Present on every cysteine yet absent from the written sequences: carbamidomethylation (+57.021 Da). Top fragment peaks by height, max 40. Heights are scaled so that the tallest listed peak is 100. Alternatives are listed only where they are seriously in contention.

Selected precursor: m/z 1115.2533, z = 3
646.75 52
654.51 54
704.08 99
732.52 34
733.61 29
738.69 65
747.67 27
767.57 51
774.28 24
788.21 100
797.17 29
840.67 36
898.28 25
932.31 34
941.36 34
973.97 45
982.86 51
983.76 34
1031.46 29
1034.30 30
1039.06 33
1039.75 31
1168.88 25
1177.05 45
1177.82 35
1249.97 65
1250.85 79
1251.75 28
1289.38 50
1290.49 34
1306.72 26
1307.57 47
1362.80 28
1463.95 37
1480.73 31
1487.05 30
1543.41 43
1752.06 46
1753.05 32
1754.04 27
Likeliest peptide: RIDAVVISTQHADSVSNSTIQEFITEELIK
P(correct): 90%
Modified residues: none
Chemical formula: C145H239N39O51
Share of listed intensity explained: 53%
Backbone bonds with an ion: 12 of 29
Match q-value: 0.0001
From protein: S-adenosylmethionine synthase (metK, Q6MPK2)
Protein positions: 180-209
Precursor neutral mass: 3342.738 Da
Order taken from the database: R1-D3, A4-V6, S8-A12, N17-S18, I20-E22, F23-I24, T25-K30
What each peak is:
646.75 52 b12++
654.51 54 b6
704.08 99 b13++
732.52 34 y6
733.61 29 none
738.69 65 none
747.67 27 b14++
767.57 51 b7
774.28 24 none
788.21 100 b15-H2O++
797.17 29 b15++
840.67 36 b16++
898.28 25 none
932.31 34 none
941.36 34 b18++
973.97 45 none
982.86 51 none
983.76 34 none
1031.46 29 none
1034.30 30 none
1039.06 33 none
1039.75 31 none
1168.88 25 none
1177.05 45 b22++
1177.82 35 none
1249.97 65 y10 or b23++
1250.85 79 none
1251.75 28 none
1289.38 50 y23++
1290.49 34 none
1306.72 26 b24++
1307.57 47 none
1362.80 28 y11
1463.95 37 y12
1480.73 31 y27++
1487.05 30 none
1543.41 43 none
1752.06 46 y15
1753.05 32 y15 13C
1754.04 27 none

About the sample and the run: The sample: organism: Bdellovibrio bacteriovorus; material: cells; extract: sucrose gradient top fraction (soluble cytosolic proteins); method: LTQ Orbitrap Velos, CID, 120 min stepped gradient. Digested with trypsin. MS2 fragmentation method: CID. Expect fragment mass errors of up to 0.5 m/z.